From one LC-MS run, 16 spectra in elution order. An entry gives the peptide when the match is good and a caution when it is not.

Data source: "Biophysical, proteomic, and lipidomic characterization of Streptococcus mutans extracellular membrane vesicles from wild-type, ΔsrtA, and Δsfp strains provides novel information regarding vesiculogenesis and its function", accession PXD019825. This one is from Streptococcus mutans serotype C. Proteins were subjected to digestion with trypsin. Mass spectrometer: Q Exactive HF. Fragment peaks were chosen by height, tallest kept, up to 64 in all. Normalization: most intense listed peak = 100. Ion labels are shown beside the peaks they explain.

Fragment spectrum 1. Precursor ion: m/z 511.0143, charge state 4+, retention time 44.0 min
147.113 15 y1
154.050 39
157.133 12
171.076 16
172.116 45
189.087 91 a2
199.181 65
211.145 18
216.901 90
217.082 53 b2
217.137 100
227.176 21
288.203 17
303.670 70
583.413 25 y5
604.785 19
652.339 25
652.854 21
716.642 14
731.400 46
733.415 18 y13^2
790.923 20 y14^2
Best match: SEMIDSGTRQDHTPILLK
How sure: fairly confident, 90%
Alternatives: none found

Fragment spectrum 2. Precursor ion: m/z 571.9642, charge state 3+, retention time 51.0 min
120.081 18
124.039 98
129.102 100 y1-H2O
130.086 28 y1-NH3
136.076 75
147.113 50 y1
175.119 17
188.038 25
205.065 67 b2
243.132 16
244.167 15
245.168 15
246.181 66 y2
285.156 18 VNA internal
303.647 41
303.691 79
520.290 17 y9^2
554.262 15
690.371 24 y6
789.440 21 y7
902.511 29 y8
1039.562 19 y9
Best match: GM(+15.99)VNAVSHLVTVEDVK
How sure: fairly confident, 90%
Alternatives: none found

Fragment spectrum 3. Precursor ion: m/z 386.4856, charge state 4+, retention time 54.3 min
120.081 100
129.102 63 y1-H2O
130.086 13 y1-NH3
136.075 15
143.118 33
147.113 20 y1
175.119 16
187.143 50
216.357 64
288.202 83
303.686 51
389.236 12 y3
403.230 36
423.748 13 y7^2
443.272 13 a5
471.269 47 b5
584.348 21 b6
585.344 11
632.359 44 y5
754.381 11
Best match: GRLSGLITIKDIEK
How sure: fairly confident, 90%
Alternatives: none found

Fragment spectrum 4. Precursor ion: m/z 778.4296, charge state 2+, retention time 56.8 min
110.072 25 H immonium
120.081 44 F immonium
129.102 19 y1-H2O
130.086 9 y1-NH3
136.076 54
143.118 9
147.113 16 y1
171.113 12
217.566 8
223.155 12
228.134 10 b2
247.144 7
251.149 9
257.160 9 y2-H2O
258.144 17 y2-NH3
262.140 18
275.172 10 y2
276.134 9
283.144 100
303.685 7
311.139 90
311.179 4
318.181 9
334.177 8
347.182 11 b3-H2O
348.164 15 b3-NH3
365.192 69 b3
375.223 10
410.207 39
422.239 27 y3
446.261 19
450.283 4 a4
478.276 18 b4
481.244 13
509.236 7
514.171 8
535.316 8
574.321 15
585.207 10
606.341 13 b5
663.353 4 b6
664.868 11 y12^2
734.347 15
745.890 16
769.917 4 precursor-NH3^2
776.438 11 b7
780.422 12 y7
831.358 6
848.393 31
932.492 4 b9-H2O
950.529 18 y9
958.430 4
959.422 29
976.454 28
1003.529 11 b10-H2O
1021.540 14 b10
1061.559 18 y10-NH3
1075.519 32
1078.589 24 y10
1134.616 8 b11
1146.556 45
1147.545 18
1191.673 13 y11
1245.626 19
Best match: LNHIQGISSAIFQK
How sure: confident, 99%
Alternatives: none found
Probable co-eluting peptide: YFVAVQNC(+57.02)GAALDK, charge 2, m/z 778.38; its peaks: 262.140 is y2, 311.139 is b2, 375.223 is y3, 410.207 is b3, 446.261 is y4, 481.244 is b4, 574.321 is y6, 734.347 is y7, 848.393 is y8, 976.454 is y9, 1075.519 is y10, 1146.556 is y11, 1245.626 is y12

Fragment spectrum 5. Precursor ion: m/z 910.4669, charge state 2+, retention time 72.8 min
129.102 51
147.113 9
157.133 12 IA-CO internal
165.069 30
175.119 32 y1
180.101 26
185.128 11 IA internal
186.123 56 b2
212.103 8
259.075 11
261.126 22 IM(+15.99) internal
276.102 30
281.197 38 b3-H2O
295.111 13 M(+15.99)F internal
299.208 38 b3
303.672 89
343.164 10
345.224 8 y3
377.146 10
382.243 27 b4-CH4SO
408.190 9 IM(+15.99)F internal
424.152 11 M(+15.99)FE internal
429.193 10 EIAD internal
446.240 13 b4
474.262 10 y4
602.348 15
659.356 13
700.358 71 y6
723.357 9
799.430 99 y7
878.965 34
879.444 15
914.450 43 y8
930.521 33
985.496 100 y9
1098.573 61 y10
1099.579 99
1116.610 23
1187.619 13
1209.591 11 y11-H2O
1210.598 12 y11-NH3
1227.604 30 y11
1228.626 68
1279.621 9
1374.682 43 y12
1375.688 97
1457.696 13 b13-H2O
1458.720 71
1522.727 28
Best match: GKIM(+15.99)FEIADVPEEVAR
How sure: confident, 99%
Alternatives: none found

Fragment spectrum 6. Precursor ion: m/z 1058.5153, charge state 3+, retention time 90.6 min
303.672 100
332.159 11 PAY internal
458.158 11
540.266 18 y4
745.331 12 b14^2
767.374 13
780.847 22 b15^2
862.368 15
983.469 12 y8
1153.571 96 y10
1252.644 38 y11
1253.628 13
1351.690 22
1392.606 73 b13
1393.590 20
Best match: AVAEAGYREDSENPAYVVVGLDTNLTYEK
How sure: fairly confident, 90%
Alternatives: none found

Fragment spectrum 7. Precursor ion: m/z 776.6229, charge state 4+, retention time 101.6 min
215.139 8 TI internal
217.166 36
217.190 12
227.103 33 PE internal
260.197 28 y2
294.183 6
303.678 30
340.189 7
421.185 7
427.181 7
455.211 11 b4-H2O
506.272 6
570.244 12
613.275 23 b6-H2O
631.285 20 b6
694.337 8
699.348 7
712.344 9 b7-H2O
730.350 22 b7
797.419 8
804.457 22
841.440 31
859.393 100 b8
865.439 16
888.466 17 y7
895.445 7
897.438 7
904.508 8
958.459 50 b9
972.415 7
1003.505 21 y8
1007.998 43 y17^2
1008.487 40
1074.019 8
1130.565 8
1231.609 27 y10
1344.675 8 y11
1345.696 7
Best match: HTSFASVEVMPELDDTIEVDIRDEDIK
How sure: fairly confident, 90%
Alternatives: none found

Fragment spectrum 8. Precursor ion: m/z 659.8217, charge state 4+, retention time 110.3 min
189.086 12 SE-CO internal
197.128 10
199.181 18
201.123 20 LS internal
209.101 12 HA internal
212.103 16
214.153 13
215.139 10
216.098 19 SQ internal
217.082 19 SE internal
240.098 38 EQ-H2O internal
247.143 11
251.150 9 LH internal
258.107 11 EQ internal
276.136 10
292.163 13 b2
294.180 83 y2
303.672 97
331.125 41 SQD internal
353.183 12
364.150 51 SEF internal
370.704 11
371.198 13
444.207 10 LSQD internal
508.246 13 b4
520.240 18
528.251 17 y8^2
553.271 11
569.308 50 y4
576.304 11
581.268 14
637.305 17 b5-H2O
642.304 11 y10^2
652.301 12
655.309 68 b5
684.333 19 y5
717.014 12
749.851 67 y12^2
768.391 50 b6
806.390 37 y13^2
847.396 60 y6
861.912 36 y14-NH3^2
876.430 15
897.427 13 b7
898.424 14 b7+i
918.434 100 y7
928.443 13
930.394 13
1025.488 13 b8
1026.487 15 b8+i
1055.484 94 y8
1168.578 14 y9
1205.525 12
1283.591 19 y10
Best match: YKSEFIEQLSQDLHAYDFQFK
How sure: confident, 99%
Alternatives: none found

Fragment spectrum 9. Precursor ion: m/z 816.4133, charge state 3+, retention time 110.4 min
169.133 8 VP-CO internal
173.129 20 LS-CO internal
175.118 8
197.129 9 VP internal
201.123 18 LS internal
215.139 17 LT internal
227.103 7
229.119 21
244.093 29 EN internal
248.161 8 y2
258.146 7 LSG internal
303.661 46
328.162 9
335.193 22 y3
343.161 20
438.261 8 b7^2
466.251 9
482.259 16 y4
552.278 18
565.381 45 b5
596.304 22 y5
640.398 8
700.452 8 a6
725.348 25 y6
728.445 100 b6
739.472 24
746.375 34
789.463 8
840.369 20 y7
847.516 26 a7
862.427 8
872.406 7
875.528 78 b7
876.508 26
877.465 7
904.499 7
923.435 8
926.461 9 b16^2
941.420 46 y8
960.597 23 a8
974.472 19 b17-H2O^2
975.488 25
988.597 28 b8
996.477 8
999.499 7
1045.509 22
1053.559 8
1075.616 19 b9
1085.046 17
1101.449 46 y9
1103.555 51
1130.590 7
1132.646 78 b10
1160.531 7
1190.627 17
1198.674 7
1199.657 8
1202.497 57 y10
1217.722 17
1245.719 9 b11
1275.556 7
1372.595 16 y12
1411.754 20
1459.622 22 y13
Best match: RVPVLYFLSGLTC(+57.02)TDENFSTK
How sure: confident, 99%
Alternatives: none found

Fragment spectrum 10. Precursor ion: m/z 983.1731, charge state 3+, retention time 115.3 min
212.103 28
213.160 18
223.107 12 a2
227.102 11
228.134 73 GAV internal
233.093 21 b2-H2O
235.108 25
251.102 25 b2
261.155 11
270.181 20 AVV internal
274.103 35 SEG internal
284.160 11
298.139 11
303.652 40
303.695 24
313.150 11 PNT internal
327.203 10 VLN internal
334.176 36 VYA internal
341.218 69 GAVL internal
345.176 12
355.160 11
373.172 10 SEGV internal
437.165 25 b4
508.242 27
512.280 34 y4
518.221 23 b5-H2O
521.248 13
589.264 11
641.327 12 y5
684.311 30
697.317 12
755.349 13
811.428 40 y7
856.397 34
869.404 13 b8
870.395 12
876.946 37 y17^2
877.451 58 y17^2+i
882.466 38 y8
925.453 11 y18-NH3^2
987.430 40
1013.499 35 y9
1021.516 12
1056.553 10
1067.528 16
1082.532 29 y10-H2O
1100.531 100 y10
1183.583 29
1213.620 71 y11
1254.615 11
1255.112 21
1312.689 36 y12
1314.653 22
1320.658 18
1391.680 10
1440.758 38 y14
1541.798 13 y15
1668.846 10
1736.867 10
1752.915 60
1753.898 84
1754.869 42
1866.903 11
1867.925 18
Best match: YSEGVYAVVLNPNTGAVLSMAGLEHDLK
How sure: fairly confident, 90%
Alternatives: none found

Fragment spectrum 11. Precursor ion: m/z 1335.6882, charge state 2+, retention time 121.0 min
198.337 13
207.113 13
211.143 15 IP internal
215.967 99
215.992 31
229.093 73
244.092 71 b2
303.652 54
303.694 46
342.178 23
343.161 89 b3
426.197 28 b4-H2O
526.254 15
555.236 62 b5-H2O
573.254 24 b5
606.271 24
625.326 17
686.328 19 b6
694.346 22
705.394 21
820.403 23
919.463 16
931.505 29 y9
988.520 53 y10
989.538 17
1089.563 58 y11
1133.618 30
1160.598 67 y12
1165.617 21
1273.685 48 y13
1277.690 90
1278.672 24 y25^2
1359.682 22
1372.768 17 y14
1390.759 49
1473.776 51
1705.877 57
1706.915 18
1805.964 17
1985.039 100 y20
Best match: NEVTEIPDDAITVIATGPLTSDSLAK
How sure: fairly confident, 90%
Alternatives: none found

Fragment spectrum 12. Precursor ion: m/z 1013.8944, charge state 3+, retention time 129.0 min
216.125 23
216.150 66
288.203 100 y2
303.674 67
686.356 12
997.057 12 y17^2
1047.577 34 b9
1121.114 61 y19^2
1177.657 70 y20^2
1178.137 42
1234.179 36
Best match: TTQELLIFTNLGNVIYRPIHELADIR
How sure: tentative, 60%
Alternatives: anything else (tentative, 40%)

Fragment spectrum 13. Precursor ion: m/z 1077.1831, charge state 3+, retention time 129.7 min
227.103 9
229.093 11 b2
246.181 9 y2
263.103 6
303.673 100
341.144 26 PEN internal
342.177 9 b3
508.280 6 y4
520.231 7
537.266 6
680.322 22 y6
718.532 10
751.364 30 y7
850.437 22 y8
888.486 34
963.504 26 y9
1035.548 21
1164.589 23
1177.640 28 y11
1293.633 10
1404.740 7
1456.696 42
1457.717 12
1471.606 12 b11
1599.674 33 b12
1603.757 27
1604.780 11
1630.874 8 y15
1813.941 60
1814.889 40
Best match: NNLEENFHYFYQPENLTLLVAGDFDVK
How sure: fairly confident, 90%
Alternatives: none found

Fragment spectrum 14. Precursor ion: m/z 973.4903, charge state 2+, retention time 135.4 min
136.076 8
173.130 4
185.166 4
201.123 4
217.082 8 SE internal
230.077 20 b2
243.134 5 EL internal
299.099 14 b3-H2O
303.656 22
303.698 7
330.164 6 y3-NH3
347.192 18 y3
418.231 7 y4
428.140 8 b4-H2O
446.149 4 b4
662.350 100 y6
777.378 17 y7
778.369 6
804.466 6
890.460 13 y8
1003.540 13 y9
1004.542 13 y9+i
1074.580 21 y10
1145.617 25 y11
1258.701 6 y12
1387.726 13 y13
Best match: NDSELELAALLDPFAAEK
How sure: confident, 99%
Alternatives: none found

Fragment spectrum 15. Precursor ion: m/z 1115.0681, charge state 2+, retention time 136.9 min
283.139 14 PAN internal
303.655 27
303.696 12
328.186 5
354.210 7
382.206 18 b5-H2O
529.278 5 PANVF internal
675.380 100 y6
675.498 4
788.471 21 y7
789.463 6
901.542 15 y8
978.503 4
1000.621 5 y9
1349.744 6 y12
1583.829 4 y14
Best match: ATLGGDMSFDSFVIIPANVFK
How sure: fairly confident, 90%
Alternatives: none found

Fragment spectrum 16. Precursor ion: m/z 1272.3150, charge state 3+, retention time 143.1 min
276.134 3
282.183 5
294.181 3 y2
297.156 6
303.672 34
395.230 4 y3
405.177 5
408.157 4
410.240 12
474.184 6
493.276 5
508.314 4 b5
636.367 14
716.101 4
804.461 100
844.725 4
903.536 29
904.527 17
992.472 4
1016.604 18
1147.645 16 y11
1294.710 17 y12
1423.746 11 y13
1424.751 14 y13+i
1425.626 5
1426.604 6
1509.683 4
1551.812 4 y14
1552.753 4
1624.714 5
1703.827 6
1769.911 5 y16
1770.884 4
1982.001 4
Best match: VLPTPMMNIINGGSHSDAPIAFQEFM(+15.99)IVPAGAPTFK
How sure: tentative, 60%
Alternatives: anything else (tentative, 40%)